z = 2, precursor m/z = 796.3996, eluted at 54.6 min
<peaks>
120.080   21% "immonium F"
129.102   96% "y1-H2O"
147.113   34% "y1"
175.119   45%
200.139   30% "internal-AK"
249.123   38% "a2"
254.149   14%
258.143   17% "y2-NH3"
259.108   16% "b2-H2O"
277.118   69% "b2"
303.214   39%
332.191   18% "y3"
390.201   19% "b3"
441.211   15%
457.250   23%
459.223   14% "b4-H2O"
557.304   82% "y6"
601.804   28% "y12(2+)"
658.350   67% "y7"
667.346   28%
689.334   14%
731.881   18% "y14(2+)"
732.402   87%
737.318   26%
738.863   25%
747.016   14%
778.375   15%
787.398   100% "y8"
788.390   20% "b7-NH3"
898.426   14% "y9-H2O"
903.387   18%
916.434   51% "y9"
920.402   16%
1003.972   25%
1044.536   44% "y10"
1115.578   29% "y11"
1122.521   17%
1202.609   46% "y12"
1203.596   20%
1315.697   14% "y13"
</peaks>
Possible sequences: {"EFLSAKEETPGAGQK": "firm, 99%"}
Share of listed intensity explained: 67%
Bond coverage: 11 of 14
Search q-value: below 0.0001
Protein: Equilibrative nucleobase transporter 1 (SLC43A3, Q8NBI5)
Location: 250-264
Taxon: Homo sapiens
Residues whose order the peaks leave open: P10-A12, G13-Q14

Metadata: The study's record names Homo sapiens and Mus musculus. The peptides result from digestion with trypsin. Spectra from Q Exactive.